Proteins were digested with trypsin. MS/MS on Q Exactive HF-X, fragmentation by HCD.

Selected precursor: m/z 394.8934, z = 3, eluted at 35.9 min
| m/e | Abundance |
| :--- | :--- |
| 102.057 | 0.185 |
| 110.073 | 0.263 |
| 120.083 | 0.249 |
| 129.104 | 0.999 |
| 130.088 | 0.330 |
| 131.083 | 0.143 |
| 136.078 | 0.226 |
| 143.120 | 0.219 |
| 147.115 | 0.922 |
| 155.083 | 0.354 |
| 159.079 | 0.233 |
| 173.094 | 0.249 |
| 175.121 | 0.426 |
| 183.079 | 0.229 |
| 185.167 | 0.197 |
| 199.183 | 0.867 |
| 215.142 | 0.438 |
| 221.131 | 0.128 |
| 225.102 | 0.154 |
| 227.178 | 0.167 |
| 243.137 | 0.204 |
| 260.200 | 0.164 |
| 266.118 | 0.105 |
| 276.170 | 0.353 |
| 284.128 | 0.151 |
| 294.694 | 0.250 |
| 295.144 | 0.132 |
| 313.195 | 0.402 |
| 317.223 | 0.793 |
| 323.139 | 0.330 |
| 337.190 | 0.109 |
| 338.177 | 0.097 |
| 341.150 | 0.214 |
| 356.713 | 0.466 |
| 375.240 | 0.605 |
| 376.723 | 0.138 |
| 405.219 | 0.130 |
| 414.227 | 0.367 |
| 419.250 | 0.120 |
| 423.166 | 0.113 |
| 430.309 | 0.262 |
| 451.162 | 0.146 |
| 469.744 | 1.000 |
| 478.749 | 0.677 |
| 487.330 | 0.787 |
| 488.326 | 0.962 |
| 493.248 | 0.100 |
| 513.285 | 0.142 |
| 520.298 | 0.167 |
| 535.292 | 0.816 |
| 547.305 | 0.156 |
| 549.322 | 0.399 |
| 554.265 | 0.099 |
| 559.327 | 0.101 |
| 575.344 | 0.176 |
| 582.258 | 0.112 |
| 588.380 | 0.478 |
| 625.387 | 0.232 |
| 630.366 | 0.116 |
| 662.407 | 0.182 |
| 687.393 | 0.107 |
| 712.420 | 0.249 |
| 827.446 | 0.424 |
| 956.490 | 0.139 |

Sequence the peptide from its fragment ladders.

For the precursor at m/z 394.8934 in charge state 3+, the neutral mass is 1181.658 Da.

y series, C-terminal residue first, counted from water plus a proton (19.018):
y1 175.121: +156.103 = R
y2 276.170: +101.049 = T
y3 375.240: +99.070 = V
y4 488.326: +113.086 = L/I
y5 625.387: +137.061 = H
y6 712.420: +87.033 = S
y7 827.446: +115.026 = D
y8 956.490: +129.044 = E
Step from the last y ion to MH+: 226.18 = a mass that would fit L/I + L/I

So far the sequence reads (226.18 Da)EDSHLVTR, with masses in place of the unread parts. Each L may be isoleucine.

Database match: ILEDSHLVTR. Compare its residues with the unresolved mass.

The gap of 226.18 is IL, calculated 226.168.
The whole peptide comes to 1181.640 Da, against 1181.658 measured.

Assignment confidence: very high
Annotation: E immonium 102.057, H immonium 110.073, y1 175.121, a2 199.183, internal LE-CO 215.142, internal SH 225.102, b2 227.178, internal LE 243.137, y2 276.170, y5²⁺ 313.195, y6²⁺ 356.713, y3 375.240, y7-H2O²⁺ 405.219, y7²⁺ 414.227, y8-H2O²⁺ 469.744, y8²⁺ 478.749, y4 488.326, y9²⁺ 535.292, y5 625.387, y6 712.420, y7 827.446, y8 956.490